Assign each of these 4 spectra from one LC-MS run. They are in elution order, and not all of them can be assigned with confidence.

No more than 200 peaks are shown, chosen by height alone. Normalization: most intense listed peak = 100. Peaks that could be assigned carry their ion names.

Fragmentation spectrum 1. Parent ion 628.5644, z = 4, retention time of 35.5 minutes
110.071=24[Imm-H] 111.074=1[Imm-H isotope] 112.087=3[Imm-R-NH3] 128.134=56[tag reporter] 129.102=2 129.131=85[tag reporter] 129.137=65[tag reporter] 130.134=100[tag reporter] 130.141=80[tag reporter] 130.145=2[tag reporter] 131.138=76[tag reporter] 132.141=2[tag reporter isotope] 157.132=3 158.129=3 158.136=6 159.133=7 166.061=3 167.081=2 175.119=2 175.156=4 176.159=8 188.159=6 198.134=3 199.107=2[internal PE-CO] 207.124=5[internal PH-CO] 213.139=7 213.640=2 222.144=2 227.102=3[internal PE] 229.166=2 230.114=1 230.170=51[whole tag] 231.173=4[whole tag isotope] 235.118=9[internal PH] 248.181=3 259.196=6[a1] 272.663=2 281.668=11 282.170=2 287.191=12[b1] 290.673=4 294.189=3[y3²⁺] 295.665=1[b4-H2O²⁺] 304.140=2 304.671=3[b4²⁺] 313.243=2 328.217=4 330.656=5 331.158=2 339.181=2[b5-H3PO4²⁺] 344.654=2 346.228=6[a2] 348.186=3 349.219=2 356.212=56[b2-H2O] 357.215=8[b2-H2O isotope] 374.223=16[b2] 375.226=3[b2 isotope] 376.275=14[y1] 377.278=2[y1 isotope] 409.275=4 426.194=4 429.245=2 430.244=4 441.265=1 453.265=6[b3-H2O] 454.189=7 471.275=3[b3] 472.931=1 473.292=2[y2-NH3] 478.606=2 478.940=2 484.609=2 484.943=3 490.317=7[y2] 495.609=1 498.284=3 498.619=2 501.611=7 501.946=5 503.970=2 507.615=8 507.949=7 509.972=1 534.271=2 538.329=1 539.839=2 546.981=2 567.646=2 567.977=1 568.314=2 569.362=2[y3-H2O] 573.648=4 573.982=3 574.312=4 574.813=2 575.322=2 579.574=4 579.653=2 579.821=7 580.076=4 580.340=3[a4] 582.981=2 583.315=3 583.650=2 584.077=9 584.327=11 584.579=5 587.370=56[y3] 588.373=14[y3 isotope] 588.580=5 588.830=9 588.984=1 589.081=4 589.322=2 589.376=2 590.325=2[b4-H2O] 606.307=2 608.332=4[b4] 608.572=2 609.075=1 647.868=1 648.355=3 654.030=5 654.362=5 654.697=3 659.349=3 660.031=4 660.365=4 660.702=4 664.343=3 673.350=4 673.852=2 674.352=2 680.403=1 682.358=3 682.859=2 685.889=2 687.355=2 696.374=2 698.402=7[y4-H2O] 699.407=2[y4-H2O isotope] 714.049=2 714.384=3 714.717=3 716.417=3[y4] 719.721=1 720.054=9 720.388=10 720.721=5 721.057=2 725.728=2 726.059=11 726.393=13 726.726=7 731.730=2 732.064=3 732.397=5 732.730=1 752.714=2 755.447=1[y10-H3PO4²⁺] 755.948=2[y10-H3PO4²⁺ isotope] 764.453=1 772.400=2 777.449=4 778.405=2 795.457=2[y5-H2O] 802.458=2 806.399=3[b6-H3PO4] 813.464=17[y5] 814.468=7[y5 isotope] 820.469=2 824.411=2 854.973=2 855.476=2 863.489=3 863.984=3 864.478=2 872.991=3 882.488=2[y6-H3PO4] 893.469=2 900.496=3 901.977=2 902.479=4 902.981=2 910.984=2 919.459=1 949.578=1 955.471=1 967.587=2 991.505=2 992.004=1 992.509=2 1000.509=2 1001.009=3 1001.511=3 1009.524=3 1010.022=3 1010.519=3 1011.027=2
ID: (tmt)-GSPHS(ph)EGGK(tmt)RS(ph)PEPNK(tmt), probability 65% or (tmt)-GS(ph)PHSEGGK(tmt)RS(ph)PEPNK(tmt), probability 30%
The doubt is over which residue is modified.
Source protein: Nuclear receptor corepressor 2 (NCOR2, Q9Y618); Residues: 2193-2208; Taxon: Homo sapiens; Measured neutral mass: 2510.228 Da

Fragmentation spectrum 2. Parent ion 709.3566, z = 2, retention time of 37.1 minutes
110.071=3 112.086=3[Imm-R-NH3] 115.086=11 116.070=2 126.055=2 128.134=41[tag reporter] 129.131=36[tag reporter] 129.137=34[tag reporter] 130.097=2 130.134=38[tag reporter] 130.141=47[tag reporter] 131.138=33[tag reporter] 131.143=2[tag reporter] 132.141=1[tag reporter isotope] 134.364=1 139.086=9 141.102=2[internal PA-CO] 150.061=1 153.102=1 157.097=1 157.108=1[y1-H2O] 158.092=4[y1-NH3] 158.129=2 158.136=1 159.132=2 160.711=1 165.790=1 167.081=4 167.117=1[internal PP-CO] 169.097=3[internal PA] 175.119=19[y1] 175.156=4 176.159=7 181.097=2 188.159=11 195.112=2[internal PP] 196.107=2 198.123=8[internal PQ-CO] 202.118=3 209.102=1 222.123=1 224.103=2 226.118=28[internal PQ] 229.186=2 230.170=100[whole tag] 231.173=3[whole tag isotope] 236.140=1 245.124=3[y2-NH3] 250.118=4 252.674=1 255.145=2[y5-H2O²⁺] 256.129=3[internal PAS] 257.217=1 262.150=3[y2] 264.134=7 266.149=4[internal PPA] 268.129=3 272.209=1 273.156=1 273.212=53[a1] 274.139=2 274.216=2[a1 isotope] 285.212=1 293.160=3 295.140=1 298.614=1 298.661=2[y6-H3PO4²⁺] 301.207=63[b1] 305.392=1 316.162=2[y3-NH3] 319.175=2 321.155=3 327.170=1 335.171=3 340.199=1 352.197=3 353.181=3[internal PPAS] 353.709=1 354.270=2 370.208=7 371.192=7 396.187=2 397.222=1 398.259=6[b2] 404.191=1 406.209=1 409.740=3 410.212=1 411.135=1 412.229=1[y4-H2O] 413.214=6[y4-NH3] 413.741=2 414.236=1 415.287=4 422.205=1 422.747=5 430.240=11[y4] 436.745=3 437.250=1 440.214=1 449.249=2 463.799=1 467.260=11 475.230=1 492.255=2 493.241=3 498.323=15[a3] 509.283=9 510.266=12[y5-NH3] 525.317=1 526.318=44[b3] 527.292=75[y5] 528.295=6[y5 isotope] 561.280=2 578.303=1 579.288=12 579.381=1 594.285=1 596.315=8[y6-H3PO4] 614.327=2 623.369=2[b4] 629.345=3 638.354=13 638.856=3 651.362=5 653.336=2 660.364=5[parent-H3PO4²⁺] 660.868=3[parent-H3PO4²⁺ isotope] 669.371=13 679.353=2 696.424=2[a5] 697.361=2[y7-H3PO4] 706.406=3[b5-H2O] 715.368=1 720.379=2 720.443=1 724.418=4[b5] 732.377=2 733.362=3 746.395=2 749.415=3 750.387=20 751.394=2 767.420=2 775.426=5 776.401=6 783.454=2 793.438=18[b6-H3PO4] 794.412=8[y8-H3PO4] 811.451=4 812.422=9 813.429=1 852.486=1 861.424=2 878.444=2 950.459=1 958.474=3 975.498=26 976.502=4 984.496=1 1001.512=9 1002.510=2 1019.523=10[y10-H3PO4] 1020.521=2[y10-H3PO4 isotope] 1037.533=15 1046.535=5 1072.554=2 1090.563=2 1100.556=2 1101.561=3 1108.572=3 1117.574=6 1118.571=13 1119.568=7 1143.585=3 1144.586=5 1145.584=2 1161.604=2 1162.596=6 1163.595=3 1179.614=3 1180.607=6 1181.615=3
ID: (tmt)-APQPTS(ph)PPASR, probability 99%
Mass error: +1.5 ppm; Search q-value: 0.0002; Source protein: Probable E3 ubiquitin-protein ligase DTX2 (DTX2, Q86UW9); Residues: 355-365; Taxon: Homo sapiens; Measured neutral mass: 1416.699 Da

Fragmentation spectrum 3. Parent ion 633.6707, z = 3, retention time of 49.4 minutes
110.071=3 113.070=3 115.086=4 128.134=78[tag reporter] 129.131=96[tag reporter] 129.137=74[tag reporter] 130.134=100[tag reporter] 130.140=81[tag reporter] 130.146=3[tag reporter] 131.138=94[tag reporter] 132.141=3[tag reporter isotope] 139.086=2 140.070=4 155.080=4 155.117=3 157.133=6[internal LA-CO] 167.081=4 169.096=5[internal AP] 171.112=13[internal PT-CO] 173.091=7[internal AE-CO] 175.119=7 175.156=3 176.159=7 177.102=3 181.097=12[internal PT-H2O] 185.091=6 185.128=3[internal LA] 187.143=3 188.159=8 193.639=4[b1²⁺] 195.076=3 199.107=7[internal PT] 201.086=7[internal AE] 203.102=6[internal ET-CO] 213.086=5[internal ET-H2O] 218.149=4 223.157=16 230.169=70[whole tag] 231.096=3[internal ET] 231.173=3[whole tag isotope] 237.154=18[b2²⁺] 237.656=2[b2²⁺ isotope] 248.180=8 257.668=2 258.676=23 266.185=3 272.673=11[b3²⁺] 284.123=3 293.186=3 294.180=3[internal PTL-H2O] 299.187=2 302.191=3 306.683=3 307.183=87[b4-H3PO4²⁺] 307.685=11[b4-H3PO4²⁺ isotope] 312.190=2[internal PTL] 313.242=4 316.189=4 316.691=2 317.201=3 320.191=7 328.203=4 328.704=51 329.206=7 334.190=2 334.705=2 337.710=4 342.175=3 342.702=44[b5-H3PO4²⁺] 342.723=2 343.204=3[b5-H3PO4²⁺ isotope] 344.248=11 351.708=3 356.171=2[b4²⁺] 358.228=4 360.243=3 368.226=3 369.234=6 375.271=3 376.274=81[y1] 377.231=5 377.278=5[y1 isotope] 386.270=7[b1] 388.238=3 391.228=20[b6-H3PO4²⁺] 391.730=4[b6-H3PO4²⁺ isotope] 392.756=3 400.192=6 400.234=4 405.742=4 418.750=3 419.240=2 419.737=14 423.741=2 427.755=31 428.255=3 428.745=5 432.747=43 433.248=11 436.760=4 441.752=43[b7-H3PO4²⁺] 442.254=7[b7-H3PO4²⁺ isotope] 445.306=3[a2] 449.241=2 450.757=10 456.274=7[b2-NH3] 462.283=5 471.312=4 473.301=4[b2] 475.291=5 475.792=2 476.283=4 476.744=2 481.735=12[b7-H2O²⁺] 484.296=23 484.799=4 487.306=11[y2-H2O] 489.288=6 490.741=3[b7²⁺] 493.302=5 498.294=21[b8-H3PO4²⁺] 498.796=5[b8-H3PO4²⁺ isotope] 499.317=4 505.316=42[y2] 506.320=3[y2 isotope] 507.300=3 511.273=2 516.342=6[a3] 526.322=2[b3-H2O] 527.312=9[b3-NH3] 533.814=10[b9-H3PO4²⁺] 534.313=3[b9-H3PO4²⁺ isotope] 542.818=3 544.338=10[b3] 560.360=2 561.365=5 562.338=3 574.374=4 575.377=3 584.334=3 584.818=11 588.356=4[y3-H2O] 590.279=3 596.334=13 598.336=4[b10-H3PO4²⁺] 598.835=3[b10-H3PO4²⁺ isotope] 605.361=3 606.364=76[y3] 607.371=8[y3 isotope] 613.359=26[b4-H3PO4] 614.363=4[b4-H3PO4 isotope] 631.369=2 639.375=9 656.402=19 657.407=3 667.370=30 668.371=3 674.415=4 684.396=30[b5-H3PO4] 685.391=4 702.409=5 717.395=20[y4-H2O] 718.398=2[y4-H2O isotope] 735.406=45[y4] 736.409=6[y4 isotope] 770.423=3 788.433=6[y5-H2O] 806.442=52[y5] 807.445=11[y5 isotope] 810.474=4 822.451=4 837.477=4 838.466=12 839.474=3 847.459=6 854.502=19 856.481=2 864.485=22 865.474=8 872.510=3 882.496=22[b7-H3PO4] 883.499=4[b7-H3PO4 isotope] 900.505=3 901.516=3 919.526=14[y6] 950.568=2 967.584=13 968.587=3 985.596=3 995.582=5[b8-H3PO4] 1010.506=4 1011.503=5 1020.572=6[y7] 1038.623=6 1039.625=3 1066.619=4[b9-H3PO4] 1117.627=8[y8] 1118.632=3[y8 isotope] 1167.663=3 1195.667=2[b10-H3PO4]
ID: (tmt)-RSAS(ph)APTLAETEK(tmt), probability 99%
Mass error: -0.7 ppm; Source protein: Isoform 2 of Liprin-beta-1 (PPFIBP1, Q86W92-2); Residues: 531-543; Taxon: Homo sapiens; Measured neutral mass: 1897.990 Da

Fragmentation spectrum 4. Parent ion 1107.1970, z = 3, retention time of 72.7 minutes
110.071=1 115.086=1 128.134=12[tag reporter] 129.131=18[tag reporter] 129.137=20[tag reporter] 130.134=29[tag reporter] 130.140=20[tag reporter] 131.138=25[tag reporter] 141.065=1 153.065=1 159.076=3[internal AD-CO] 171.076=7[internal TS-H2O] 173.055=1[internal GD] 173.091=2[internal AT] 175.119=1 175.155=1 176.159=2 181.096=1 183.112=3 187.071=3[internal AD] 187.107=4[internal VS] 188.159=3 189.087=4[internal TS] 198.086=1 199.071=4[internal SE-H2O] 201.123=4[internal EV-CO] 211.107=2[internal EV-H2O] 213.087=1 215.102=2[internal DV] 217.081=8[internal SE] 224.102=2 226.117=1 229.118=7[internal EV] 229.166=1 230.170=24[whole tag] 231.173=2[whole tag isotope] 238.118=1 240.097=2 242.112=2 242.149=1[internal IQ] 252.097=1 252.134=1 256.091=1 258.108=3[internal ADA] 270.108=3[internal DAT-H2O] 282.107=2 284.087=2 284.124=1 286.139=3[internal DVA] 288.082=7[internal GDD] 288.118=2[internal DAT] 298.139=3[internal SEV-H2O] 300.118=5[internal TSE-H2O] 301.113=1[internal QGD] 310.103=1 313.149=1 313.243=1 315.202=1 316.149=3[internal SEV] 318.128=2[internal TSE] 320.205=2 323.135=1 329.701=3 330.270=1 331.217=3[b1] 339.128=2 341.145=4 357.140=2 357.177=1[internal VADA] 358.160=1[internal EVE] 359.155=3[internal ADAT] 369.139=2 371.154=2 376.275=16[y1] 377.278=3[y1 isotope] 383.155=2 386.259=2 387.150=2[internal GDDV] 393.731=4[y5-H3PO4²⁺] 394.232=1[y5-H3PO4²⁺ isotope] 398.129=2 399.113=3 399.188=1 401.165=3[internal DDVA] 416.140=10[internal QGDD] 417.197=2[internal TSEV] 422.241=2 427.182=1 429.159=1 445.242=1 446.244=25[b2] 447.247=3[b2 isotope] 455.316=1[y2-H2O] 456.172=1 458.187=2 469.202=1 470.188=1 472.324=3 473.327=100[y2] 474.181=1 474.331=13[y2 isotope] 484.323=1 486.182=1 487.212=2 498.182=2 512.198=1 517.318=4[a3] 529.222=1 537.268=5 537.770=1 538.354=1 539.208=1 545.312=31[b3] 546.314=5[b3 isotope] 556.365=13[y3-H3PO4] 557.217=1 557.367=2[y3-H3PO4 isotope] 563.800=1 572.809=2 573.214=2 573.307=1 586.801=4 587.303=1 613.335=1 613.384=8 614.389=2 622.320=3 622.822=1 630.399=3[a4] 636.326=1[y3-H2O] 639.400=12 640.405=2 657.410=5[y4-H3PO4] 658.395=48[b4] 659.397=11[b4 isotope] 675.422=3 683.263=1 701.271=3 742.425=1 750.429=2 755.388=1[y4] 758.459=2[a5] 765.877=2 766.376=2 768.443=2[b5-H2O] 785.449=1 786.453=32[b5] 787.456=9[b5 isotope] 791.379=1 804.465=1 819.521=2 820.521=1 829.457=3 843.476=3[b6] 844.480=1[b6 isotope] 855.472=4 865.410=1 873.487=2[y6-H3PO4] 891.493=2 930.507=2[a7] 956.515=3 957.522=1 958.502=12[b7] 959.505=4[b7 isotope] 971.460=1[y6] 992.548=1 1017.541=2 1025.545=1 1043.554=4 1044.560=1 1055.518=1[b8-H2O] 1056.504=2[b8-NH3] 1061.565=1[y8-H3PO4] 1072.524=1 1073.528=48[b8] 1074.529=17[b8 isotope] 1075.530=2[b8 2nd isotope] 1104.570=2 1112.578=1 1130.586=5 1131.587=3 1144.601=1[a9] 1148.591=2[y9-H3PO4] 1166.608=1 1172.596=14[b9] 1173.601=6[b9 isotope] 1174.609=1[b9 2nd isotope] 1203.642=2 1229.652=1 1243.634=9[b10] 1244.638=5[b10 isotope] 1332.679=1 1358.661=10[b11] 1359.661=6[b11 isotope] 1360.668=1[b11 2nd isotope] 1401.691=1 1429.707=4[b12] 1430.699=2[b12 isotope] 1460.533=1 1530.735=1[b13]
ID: (tmt)-TDVIQGDDVADATSEVEVSSTSETT(ph)PK(tmt), probability 90%
Mass error: +1.4 ppm; Source protein: E3 SUMO-protein ligase RanBP2 (RANBP2, P49792); Residues: 2480-2506; Taxon: Homo sapiens; Measured neutral mass: 3318.569 Da

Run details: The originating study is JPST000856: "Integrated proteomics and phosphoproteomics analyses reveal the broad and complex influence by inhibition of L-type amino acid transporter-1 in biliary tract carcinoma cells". The sample derives from Homo sapiens. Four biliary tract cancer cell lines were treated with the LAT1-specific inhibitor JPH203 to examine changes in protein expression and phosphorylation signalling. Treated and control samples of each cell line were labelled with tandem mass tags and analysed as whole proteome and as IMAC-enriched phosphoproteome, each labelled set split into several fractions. Recorded for this sample: strain: KKU-100; material: biliary tract cancer cells; extract: IMAC phosphopeptide enrichment. The peptides come from proteins digested with trypsin. Instrument of acquisition: Q Exactive.